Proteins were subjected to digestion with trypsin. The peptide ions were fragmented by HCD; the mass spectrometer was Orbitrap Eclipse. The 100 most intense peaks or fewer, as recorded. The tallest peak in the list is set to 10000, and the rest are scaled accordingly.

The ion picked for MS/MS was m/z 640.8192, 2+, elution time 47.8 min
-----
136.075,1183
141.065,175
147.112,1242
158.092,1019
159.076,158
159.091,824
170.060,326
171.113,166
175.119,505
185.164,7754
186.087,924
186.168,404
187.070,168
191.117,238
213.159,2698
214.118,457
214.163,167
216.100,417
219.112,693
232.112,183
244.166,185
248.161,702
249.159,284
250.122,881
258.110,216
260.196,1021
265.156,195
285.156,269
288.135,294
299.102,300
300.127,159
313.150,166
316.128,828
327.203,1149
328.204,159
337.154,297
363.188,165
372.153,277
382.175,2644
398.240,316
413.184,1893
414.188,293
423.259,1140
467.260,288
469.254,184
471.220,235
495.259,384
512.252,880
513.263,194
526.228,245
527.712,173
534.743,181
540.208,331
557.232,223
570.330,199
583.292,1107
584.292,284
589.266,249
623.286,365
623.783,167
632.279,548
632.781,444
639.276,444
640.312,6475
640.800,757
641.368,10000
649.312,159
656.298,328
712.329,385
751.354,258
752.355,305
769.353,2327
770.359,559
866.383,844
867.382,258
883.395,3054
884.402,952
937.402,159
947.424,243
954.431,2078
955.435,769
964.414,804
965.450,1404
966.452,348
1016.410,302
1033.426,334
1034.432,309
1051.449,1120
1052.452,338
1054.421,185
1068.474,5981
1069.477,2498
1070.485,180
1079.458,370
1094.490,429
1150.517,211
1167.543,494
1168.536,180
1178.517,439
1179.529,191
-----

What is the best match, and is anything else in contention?
LVNANGEAVYCK
Probability correct: 0.99
Other possibilities: none

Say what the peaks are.
136.075: immonium Y
147.112: y1
158.092: int. NA-CO
159.076: int. GE-CO
171.113: int. AV
185.164: a2
186.087: int. NA
186.168: a2 isotope
187.070: int. GE
213.159: b2
214.118: int. VN
214.163: b2 isotope
232.112: y2-H2O
250.122: y2
258.110: int. GEA
285.156: int. VNA
300.127: int. NAN
327.203: b3
328.204: b3 isotope
372.153: int. ANGE
398.240: b4
413.184: y3
414.188: y3 isotope
495.259: b5-NH3
512.252: y4
526.228: y10-NH3^2+
534.743: y10^2+
583.292: y5
584.292: y5 isotope
712.329: y6
752.355: b8-NH3
769.353: y7
770.359: y7 isotope
883.395: y8
884.402: y8 isotope
937.402: y9-NH3
954.431: y9
955.435: y9 isotope
1051.449: y10-NH3
1052.452: y10-NH3 isotope
1068.474: y10
1069.477: y10 isotope
1070.485: y10 2nd isotope
1150.517: y11-NH3
1167.543: y11
1168.536: y11 isotope

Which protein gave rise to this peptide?
Catalase (CAT, P00432, Bos taurus), residues 222 to 233 (not unique: other genes encoding it, 1).

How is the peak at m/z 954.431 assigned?
m/z 954.431, ion y9, the last 9 residues (ANGEAVYCK), charge 1+.

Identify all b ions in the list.
b2, b3 and b4.

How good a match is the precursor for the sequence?
With a calculated m/z of 640.8188, the error comes to +0.6 ppm.